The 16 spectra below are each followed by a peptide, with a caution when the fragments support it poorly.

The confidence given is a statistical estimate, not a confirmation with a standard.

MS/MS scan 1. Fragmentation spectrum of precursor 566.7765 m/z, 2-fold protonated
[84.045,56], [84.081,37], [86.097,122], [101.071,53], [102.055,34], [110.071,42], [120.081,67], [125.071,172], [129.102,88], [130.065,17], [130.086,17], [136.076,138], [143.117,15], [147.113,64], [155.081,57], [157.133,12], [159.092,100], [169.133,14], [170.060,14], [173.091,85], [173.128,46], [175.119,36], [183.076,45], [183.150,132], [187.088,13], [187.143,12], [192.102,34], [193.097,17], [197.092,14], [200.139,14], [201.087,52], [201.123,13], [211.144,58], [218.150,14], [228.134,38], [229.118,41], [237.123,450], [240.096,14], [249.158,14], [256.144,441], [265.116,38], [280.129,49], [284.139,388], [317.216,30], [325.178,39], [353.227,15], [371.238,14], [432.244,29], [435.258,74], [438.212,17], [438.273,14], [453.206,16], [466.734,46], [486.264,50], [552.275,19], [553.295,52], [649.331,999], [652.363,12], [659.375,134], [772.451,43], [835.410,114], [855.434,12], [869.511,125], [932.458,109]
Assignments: 453.21: y3 | 552.28: y4 | 649.33: y5 | 835.41: y6 | 932.46: y7 | 466.73: y7++ | 201.09: b2 | 183.08: b2-H2O | 280.13: b3-H2O | 102.06: a1 | 173.09: a2 | 353.23: internal PVR | 84.05: imm. E-H2O | 136.08: imm. Y | 159.09: imm. W
Ranking: {"EAPWPVRDY": "99%"}
Modified residues: none; Explained intensity: 37%; Cleavages seen: 5 of 8; Cleavage: one end was not made by the enzyme; Stretches of unproven order: E1-A2, R7-Y9

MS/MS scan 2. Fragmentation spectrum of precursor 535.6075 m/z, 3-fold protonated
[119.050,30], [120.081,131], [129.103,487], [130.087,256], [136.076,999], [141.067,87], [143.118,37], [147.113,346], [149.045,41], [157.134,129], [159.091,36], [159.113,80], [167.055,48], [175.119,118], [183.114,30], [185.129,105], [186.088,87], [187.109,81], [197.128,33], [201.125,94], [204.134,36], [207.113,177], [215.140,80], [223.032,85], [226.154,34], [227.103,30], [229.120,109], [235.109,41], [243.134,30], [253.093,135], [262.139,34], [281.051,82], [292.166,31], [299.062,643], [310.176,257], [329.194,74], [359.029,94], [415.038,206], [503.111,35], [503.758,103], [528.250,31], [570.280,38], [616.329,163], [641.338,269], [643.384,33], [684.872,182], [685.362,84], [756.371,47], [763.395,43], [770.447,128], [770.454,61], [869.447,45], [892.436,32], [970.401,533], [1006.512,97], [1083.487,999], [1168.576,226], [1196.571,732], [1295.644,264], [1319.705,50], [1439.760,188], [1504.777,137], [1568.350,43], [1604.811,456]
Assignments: 147.11: y1 | 310.18: y2 | 253.09: b2 | 970.40: b7 | 1083.49: b8 | 1196.57: b9 | 1295.64: b10 | 129.10: y1-H2O | 130.09: y1-NH3 | 292.17: y2-H2O | 1168.58: a9 | 1604.81: precursor | 201.13: internal DL-CO | 229.12: internal DL | 136.08: imm. Y
Ranking: {"HDYRPE(cam)DLIVYK": "35%", "HDYRPED(cam)LIVYK": "30%", "(cam)-HDYRPEDLIVYK": "5%", "another sequence or form": "30%"}
The fragments leave the site open.

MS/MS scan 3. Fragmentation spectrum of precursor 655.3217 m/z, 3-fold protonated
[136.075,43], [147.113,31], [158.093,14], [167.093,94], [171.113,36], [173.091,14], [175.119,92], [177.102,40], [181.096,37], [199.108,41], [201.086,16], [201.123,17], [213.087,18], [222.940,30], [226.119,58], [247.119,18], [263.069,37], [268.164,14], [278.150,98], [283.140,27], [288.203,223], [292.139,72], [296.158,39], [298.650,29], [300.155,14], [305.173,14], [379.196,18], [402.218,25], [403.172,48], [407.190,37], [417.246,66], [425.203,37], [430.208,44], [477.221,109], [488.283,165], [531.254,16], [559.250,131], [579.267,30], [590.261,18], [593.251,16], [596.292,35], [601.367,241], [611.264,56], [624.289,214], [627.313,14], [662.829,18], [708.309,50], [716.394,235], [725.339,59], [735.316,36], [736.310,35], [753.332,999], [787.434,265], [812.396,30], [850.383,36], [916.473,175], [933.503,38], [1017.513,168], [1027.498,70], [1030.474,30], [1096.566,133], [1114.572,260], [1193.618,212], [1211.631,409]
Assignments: 175.12: y1 | 288.20: y2 | 417.25: y3 | 488.28: y4 | 601.37: y5 | 716.39: y6 | 787.43: y7 | 916.47: y8 | 1017.51: y9 | 1114.57: y10 | 1211.63: y11 | 292.14: b2 | 477.22: b4 | 624.29: b5 | 753.33: b6 | 850.38: b7 | 158.09: y1-NH3 | 1096.57: y10-H2O | 1193.62: y11-H2O | 403.17: b3-NH3 | 735.32: b6-H2O | 736.31: b6-NH3 | 1030.47: b9-H2O | 167.09: a1 | 596.29: a5 | 725.34: a6 | 171.11: internal PT-CO | 173.09: internal EA-CO | 181.10: internal PT-H2O | 199.11: internal PT | 201.09: internal EA | 226.12: internal PQ | 278.15: internal PPT-H2O | 283.14: internal PQG | 296.16: internal PPT | 300.16: internal ADL | 425.20: internal EPPT | 430.21: internal PQGF | 559.25: internal PQGFE | 611.26: internal PPTEAD
Ranking: {"(cam)-HPQGFEPPTEADLAELR": "55%", "H(cam)PQGFEPPTEADLAELR": "15%", "another sequence or form": "30%"}
The fragments leave the site open.

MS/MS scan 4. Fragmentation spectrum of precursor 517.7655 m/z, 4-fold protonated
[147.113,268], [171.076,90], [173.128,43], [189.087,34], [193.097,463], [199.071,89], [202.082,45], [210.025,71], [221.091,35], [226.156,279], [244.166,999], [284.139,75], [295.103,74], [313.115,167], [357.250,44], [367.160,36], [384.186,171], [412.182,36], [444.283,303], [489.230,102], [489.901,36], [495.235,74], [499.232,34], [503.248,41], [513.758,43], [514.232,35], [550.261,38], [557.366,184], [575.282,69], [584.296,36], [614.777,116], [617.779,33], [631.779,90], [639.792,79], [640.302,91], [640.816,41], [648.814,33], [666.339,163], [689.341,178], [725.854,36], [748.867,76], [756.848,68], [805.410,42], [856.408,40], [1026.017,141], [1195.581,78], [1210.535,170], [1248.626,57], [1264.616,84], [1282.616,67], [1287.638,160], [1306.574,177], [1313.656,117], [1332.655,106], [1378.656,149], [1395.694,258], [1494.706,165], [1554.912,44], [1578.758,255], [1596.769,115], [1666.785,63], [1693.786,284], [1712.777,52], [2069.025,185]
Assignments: 147.11: y1 | 244.17: y2 | 357.25: y3 | 444.28: y4 | 557.37: y5 | 614.78: b11++ | 856.41: b15++ | 226.16: y2-H2O | 199.07: b2-H2O | 313.12: b3-H2O | 412.18: b4-H2O | 1210.54: b11-H2O | 1693.79: b15-H2O | 189.09: a2
Ranking: {"ESNVFVIGSEKPWISLPK + a calcium ion in place of two protons (+37.947 Da) (site open)": "40%", "another sequence or form": "60%"}

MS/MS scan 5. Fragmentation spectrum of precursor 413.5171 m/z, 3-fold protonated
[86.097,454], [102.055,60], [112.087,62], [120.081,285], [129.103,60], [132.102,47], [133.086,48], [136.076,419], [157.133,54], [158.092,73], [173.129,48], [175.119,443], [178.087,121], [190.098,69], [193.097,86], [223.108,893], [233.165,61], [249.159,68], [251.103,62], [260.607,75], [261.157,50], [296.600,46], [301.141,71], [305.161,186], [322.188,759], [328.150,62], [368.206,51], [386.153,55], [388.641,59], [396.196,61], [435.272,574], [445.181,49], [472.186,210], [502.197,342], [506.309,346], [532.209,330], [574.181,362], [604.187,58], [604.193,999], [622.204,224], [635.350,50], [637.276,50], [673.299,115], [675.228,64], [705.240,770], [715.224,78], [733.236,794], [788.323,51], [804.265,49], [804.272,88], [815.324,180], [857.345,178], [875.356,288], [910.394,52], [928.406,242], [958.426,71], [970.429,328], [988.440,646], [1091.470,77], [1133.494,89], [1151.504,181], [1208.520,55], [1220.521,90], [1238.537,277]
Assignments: 175.12: y1 | 322.19: y2 | 435.27: y3 | 506.31: y4 | 635.35: y5 | 788.32: y6 | 875.36: y7 | 988.44: y8 | 1151.50: y9 | 251.10: b2 | 604.19: b5 | 733.24: b6 | 804.27: b7 | 158.09: y1-NH3 | 305.16: y2-NH3 | 386.15: y6-NH3++ | 857.35: y7-H2O | 970.43: y8-H2O | 1133.49: y9-H2O | 715.22: b6-H2O | 223.11: a2 | 705.24: a6 | 1238.54: precursor | 86.10: imm. L/I | 102.06: imm. E | 112.09: imm. R-NH3 | 120.08: imm. F | 136.08: imm. Y
Ranking: {"SYISDEALFR plus a calcium ion in place of two protons (+37.947 Da), site not determined": "90%"}
Organism: Verticillium dahliae

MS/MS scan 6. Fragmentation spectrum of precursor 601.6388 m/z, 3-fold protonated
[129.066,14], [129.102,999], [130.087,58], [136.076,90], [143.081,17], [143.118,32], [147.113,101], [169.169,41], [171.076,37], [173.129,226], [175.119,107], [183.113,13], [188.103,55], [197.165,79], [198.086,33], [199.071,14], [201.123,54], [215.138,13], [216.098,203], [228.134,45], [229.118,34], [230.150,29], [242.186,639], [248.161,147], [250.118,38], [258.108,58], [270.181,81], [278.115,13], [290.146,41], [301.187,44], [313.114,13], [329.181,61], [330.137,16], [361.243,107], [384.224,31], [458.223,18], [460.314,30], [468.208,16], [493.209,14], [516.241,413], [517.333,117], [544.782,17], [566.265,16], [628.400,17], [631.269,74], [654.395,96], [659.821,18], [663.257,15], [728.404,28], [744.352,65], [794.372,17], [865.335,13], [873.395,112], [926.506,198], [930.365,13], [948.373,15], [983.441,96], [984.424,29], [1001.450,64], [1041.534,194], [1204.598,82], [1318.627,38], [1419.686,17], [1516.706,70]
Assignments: 147.11: y1 | 248.16: y2 | 361.24: y3 | 460.31: y4 | 517.33: y5 | 654.40: y6 | 926.51: y9 | 1041.53: y10 | 1204.60: y11 | 1318.63: y12 | 659.82: y12++ | 1419.69: y13 | 270.18: b2 | 384.22: b3 | 130.09: y1-NH3 | 230.15: y2-H2O | 1516.71: y14-NH3 | 129.10: a1 | 242.19: a2 | 188.10: internal NT-CO | 198.09: internal NT-H2O | 215.14: internal LT | 216.10: internal NT | 228.13: internal LN | 250.12: internal NY-CO | 278.12: internal NY | 329.18: internal LNT | 136.08: imm. Y
Ranking: {"(cam)-VLNTNYDGSQHGVLTK": "70%", "another sequence or form": "30%"}

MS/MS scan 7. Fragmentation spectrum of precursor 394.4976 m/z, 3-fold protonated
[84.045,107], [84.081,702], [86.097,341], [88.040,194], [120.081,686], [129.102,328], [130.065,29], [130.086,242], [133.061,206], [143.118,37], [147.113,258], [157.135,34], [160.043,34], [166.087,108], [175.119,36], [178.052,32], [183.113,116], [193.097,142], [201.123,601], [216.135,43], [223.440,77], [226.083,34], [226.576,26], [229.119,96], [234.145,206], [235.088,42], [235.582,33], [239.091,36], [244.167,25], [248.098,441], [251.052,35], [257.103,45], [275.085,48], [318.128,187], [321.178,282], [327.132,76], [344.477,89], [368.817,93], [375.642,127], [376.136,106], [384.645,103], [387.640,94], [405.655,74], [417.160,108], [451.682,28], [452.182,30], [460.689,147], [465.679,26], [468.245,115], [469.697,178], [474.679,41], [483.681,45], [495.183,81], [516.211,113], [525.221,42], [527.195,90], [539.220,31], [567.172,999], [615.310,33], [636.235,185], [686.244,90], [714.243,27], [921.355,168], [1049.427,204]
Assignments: 147.11: y1 | 234.15: y2 | 321.18: y3 | 468.25: y4 | 615.31: y5 | 384.65: y6++ | 469.70: y8++ | 567.17: b5 | 714.24: b6 | 129.10: y1-H2O | 130.09: y1-NH3 | 216.14: y2-H2O | 375.64: y6-H2O++ | 376.14: y6-NH3++ | 921.36: y8-NH3 | 460.69: y8-H2O++ | 1049.43: y9-NH3 | 525.22: y9-NH3++ | 226.08: b2-H2O | 88.04: a1 | 686.24: a6 | 84.05: imm. Q-NH3 | 84.08: imm. K-NH3 | 86.10: imm. L/I | 120.08: imm. F
Ranking: {"DQGIDFFSSK + a calcium ion in place of two protons (+37.947 Da) (site open)": "90%"}
Organism: Verticillium dahliae

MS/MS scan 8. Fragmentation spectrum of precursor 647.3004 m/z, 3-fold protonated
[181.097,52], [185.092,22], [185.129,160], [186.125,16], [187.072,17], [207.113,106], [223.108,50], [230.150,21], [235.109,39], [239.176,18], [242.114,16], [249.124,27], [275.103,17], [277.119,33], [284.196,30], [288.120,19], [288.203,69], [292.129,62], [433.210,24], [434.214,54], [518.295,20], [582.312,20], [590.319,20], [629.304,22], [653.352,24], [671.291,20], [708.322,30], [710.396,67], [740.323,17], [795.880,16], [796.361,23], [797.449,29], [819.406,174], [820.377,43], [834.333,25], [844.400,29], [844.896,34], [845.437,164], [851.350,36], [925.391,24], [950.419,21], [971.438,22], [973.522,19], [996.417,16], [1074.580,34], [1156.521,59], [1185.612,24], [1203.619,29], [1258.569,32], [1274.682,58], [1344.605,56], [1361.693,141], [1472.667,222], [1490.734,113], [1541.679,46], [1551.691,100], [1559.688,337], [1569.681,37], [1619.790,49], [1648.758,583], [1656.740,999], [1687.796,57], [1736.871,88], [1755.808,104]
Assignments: 582.31: y5 | 653.35: y6 | 671.29: y12++ | 1551.69: y14 | 1648.76: y15 | 292.13: b2 | 275.10: b2-NH3
Ranking: {"YQPPIEEDDEAAAQHAR": "40%", "another sequence or form": "60%"}

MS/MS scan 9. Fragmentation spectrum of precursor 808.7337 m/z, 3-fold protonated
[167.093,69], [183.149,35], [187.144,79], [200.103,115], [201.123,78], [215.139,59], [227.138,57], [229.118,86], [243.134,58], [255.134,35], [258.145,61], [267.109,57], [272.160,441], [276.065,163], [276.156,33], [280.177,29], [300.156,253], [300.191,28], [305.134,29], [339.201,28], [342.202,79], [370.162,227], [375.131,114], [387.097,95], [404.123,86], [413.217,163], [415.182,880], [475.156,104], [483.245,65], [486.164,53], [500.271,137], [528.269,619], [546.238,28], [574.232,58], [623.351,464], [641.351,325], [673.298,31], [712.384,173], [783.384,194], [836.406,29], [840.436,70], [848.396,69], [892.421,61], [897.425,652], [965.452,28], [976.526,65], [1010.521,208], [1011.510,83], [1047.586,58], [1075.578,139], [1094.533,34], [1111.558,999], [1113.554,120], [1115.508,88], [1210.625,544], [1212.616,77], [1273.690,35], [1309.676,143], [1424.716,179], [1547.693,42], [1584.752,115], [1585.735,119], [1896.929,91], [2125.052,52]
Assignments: 276.16: y2 | 413.22: y3 | 623.35: y5 | 783.38: y6 | 897.43: y7 | 1010.52: y8 | 1111.56: y9 | 1210.63: y10 | 1309.68: y11 | 1424.72: y12 | 1584.75: y13 | 892.42: y15++ | 1896.93: y16 | 2125.05: y18 | 300.16: b2 | 415.18: b3 | 528.27: b4 | 641.35: b5 | 712.38: b6 | 840.44: b7 | 1115.51: b9 | 258.15: y2-H2O | 1094.53: y9-NH3 | 848.40: y14-NH3++ | 272.16: a2 | 500.27: a4 | 187.14: internal TI-CO | 200.10: internal AQ | 201.12: internal VT | 215.14: internal TI | 229.12: internal DL | 267.11: internal HE | 276.07: internal C(cam)D | 300.19: internal VVT | 342.20: internal DLL | 375.13: internal C(cam)DV | 404.12: internal QC(cam)D
Ranking: {"(cam)-LEDLLAQC(cam)DVVTINC(cam)PLHEK": "75%", "another sequence or form": "25%"}

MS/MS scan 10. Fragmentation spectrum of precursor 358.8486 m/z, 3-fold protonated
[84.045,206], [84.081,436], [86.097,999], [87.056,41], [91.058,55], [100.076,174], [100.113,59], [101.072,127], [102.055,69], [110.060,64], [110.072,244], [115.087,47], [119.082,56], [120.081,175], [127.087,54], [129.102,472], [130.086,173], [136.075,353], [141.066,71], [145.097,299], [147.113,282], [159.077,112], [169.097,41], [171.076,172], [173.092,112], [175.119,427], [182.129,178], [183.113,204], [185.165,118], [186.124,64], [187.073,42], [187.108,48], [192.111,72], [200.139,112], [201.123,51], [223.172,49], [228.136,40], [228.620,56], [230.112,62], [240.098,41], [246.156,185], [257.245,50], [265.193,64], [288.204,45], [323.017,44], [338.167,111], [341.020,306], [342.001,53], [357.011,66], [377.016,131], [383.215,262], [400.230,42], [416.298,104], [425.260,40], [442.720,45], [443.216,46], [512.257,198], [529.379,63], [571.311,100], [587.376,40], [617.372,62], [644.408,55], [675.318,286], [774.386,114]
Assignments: 175.12: y1 | 246.16: y2 | 383.22: y3 | 192.11: y3++ | 512.26: y4 | 675.32: y5 | 338.17: y5++ | 774.39: y6 | 173.09: b2 | 442.72: y7-H2O++ | 443.22: y7-NH3++ | 145.10: a2 | 84.05: imm. E-H2O | 101.07: imm. Q | 102.06: imm. E | 110.07: imm. H | 136.08: imm. Y
Ranking: {"ATQVYEHAR": "99%"}
Modified residues: none; Explained intensity: 35%; Cleavages seen: 7 of 8; Organism: Verticillium dahliae; Cleavage: one end was not made by the enzyme; Stretches of unproven order: A1-T2

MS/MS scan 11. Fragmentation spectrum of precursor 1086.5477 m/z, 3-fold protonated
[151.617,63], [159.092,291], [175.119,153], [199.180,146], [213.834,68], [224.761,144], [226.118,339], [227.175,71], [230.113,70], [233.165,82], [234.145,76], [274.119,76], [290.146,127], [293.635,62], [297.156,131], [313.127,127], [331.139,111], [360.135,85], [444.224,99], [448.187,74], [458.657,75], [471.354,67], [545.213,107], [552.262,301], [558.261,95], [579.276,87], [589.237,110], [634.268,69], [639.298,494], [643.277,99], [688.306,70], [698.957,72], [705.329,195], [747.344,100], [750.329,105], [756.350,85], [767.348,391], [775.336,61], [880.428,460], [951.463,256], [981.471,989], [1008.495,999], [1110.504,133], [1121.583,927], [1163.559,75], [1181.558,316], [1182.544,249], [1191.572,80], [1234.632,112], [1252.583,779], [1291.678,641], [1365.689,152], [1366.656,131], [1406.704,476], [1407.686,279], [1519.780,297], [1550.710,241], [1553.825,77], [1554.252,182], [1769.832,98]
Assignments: 175.12: y1 | 290.15: y2 | 643.28: y5 | 981.47: y8 | 1110.50: y9 | 1181.56: y10 | 1252.58: y11 | 1366.66: y24++ | 227.18: b2 | 199.18: a2 | 297.16: internal PQA | 360.14: internal QAC(cam) | 444.22: internal PQAF | 705.33: internal PQAFNF
Ranking: {"LIPQAFNFSVTQAC(cam)QALLAAEPQITHDDR selected as M+3": "85%", "another sequence or form": "15%"}
Modified residues: carbamidomethylation on C14; Explained intensity: 27%; Cleavages seen: 9 of 28; Stretches of unproven order: P3-A5, F6-L18, P22-I24, T25-D27

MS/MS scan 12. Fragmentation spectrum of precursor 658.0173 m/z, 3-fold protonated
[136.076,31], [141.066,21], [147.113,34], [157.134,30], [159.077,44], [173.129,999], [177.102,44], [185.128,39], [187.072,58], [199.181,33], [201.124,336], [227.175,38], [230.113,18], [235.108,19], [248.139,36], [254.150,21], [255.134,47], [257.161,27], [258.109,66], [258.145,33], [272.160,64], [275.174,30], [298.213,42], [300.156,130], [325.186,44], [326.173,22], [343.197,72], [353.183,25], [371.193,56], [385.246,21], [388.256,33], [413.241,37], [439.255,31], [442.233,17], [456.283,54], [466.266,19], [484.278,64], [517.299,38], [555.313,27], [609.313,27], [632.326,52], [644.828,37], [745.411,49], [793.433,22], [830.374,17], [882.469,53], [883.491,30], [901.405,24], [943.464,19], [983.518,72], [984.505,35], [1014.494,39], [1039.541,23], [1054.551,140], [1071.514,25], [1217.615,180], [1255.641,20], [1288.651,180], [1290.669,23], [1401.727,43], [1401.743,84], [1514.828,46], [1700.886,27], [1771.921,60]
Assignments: 147.11: y1 | 275.17: y2 | 388.26: y3 | 517.30: y4 | 632.33: y5 | 745.41: y6 | 882.47: y7 | 983.52: y8 | 1054.55: y9 | 1217.62: y10 | 609.31: y10++ | 1288.65: y11 | 644.83: y11++ | 1401.74: y12 | 1514.83: y13 | 793.43: y14++ | 1700.89: y15 | 1771.92: y16 | 201.12: b2 | 272.16: b3 | 257.16: y2-H2O | 258.15: y2-NH3 | 254.15: b3-H2O | 173.13: a2 | 157.13: internal LA-CO | 159.08: internal AN(deam)-CO | 185.13: internal LA | 187.07: internal AN(deam) | 199.18: internal LL-CO | 227.18: internal LL | 235.11: internal AY | 258.11: internal AN(deam)A | 298.21: internal ALL | 300.16: internal LAN(deam) | 353.18: internal ELQ-H2O | 371.19: internal ELQ | 413.24: internal N(deam)ALL | 136.08: imm. Y
Ranking: {"SLAN(deam)ALLAYATHIDELQK": "99%"}
Modified residues: deamidation on N4; Explained intensity: 80%; Cleavages seen: 16 of 17; Stretches of unproven order: S1-L2

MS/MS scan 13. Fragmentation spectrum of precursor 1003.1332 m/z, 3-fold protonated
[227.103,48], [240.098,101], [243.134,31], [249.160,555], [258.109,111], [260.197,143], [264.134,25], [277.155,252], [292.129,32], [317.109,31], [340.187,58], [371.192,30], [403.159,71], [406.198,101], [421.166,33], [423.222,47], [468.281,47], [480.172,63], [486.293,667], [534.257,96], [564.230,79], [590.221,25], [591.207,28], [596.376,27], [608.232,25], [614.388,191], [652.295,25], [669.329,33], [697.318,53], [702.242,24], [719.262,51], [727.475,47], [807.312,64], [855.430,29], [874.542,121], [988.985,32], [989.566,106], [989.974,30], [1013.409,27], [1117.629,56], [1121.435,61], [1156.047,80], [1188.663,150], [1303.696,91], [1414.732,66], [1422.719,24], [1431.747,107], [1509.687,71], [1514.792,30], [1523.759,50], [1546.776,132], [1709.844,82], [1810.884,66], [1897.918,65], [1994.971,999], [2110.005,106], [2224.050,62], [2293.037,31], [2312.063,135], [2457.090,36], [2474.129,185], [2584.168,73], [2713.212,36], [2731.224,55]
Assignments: 260.20: y2 | 486.29: y4 | 614.39: y5 | 727.48: y6 | 874.54: y7 | 989.57: y8 | 1117.63: y9 | 1188.66: y10 | 1303.70: y11 | 1431.75: y12 | 1546.78: y13 | 1709.84: y14 | 855.43: y14++ | 1810.88: y15 | 1897.92: y16 | 1994.97: y17 | 2110.01: y18 | 2224.05: y19 | 1156.05: y20++ | 2474.13: y21 | 2731.22: y23 | 277.16: b2 | 406.20: b3 | 534.26: b4 | 697.32: b5 | 468.28: y4-H2O | 596.38: y5-H2O | 1414.73: y12-NH3 | 988.99: y17-H2O++ | 2457.09: y21-NH3 | 2584.17: y22-H2O | 2713.21: y23-H2O | 249.16: a2 | 669.33: a5 | 227.10: internal PE | 240.10: internal EQ-H2O | 243.13: internal IE | 258.11: internal EQ | 264.13: internal QY-CO | 292.13: internal QY | 317.11: internal SND | 340.19: internal PEI | 371.19: internal IEQ | 480.17: internal YSND | 564.23: internal PSTYD
Ranking: {"YIEQYSNDPSTYDQDAQDFLKPEIK": "99%"}
Modified residues: none; Explained intensity: 87%; Cleavages seen: 21 of 24; Organism: Verticillium dahliae; Cleavage: one end was not made by the enzyme; Stretches of unproven order: Y1-I2, P22-E23, I24-K25

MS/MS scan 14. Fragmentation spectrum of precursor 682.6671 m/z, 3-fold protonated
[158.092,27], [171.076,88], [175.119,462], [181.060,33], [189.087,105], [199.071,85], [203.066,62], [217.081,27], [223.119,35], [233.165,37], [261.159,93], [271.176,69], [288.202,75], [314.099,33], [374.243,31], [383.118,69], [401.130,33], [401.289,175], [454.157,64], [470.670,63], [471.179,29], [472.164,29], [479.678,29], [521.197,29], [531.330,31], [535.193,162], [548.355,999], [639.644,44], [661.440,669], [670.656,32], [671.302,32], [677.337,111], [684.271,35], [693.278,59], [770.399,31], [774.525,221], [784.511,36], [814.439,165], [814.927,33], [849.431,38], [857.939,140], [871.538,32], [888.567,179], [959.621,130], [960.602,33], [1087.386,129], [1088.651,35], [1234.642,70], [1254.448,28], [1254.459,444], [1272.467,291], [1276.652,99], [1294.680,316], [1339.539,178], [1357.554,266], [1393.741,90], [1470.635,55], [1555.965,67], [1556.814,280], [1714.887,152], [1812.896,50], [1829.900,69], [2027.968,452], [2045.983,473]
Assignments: 175.12: y1 | 288.20: y2 | 401.29: y3 | 548.36: y4 | 661.44: y5 | 774.53: y6 | 888.57: y7 | 1294.68: y11 | 1393.74: y12 | 1556.81: y13 | 814.44: y14++ | 1714.89: y15 | 857.94: y15++ | 1829.90: y16 | 217.08: b2 | 1087.39: b10 | 1272.47: b12 | 158.09: y1-NH3 | 271.18: y2-NH3 | 531.33: y4-NH3 | 871.54: y7-NH3 | 1276.65: y11-H2O | 770.40: y13-NH3++ | 849.43: y15-NH3++ | 1812.90: y16-NH3 | 199.07: b2-H2O | 314.10: b3-H2O | 401.13: b4-H2O | 472.16: b5-H2O | 1254.46: b12-H2O | 189.09: a2 | 2045.98: precursor | 203.07: internal SD | 233.17: internal IF-CO | 261.16: internal IF | 374.24: internal LIF
Ranking: {"ESDSAYVPAEANLIFLIR with a calcium ion in place of two protons (+37.947 Da); the site is not settled": "90%"}

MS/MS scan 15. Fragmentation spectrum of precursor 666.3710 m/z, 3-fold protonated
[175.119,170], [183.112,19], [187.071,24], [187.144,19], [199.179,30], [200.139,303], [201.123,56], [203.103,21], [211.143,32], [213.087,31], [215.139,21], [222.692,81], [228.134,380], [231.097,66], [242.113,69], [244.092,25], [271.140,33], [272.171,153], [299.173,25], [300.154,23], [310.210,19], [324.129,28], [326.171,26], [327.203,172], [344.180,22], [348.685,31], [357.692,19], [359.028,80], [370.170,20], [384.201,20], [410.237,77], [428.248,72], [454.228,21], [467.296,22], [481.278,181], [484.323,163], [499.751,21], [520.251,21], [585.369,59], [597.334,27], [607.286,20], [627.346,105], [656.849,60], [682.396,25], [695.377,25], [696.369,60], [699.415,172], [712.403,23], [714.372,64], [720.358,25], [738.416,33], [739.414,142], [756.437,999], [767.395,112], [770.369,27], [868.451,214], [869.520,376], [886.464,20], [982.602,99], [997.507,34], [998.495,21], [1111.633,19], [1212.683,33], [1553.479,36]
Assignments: 175.12: y1 | 484.32: y4 | 585.37: y5 | 699.42: y6 | 756.44: y7 | 869.52: y8 | 982.60: y9 | 1111.63: y10 | 1212.68: y11 | 228.13: b2 | 327.20: b3 | 428.25: b4 | 627.35: b6 | 714.37: b7 | 886.46: b9 | 467.30: y4-NH3 | 682.40: y6-NH3 | 738.42: y7-H2O | 739.41: y7-NH3 | 410.24: b4-H2O | 481.28: b5-H2O | 696.37: b7-H2O | 767.40: b8-H2O | 868.45: b9-H2O | 200.14: a2 | 183.11: internal VT-H2O | 201.12: internal VT | 203.10: internal TE-CO | 211.14: internal PL | 213.09: internal TE-H2O | 231.10: internal TE | 310.21: internal PLV | 326.17: internal TEL-H2O | 344.18: internal TEL | 370.17: internal GNTP
Ranking: {"(cam)-VAVTAQSATELIGNTPLVR": "70%", "another sequence or form": "30%"}

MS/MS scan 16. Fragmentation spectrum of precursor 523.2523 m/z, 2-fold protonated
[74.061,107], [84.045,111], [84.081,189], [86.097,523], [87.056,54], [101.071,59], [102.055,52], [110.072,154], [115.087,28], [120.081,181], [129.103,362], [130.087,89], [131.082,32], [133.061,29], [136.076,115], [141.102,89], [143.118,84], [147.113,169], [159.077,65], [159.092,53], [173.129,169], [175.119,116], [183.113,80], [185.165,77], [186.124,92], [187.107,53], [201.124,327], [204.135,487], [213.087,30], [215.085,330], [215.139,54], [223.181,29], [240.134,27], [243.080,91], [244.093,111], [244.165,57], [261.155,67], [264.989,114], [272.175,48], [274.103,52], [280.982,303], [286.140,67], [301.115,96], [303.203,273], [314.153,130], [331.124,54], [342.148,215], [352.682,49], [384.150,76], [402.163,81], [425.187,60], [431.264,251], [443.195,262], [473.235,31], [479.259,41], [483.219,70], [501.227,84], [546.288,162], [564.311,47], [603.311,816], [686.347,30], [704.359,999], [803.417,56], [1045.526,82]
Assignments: 147.11: y1 | 204.14: y2 | 303.20: y3 | 431.26: y5 | 546.29: y6 | 603.31: y7 | 704.36: y8 | 352.68: y8++ | 243.08: b2 | 342.15: b3 | 443.20: b4 | 129.10: y1-H2O | 130.09: y1-NH3 | 186.12: y2-H2O | 187.11: y2-NH3 | 686.35: y8-H2O | 425.19: b4-H2O | 215.09: a2 | 314.15: a3 | 131.08: internal TG-CO | 159.08: internal TG | 173.13: internal VT-CO | 183.11: internal VT-H2O | 201.12: internal VT | 244.09: internal DGA | 274.10: internal TGD | 301.12: internal GDGA | 331.12: internal TGDG | 74.06: imm. T | 84.08: imm. K-NH3
Ranking: {"C(pyrocam)VVTGDGAVGK": "75%", "another sequence or form": "25%"}

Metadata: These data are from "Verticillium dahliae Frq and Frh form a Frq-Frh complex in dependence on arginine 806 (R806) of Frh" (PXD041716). The specimen is from Verticillium dahliae JR2. The study tests whether the clock proteins Frq and Frh of the plant pathogenic fungus Verticillium dahliae form a complex, and whether this depends on arginine 806 of Frh. GFP pull-downs from strains expressing Frh-GFP or Frh(R806H)-GFP were compared with a wild-type control carrying free GFP, in three biological replicates. The enzyme used for digestion was trypsin. Mass spectrometer used: Q Exactive HF. Fragment peaks have been charge-reduced to 1+ wherever their charge could be determined.